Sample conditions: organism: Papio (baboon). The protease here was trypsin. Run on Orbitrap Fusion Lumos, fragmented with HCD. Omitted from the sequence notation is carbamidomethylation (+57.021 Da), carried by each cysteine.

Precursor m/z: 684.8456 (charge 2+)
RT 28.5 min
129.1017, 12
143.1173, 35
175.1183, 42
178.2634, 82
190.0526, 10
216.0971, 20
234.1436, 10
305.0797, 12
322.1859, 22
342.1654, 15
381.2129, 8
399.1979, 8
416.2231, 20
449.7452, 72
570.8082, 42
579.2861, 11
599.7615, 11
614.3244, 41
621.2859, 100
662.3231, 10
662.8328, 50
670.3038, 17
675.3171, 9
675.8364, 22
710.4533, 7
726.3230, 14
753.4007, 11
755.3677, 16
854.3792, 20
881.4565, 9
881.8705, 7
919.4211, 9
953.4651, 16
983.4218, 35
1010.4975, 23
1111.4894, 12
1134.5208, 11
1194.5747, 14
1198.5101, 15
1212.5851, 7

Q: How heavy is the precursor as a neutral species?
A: Subtract 1.00728 from the m/z and multiply the result by 2: 1367.677 Da.

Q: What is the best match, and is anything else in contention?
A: (+42.01)-GEIEQRPTPGSR - 99%

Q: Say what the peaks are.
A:
175.1183 y1+
342.1654 b3+
399.1979 y4-NH3+
416.2231 y4+
449.7452 y8++
570.8082 y10++
614.3244 y6+
675.8364 precursor-H2O++
753.4007 y7-NH3+
755.3677 b6+
881.4565 y8-NH3+
953.4651 b8+
1010.4975 y9-NH3+
1194.5747 b11+

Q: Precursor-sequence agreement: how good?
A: The error is -2.0 ppm, given a calculated m/z of 684.8469.

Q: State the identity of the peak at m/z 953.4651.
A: The peak at m/z 953.4651 is b8+: the first 8 residues (GEIEQRPT), charge 1+.

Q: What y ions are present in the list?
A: y1, y4, y6, y8 and y10.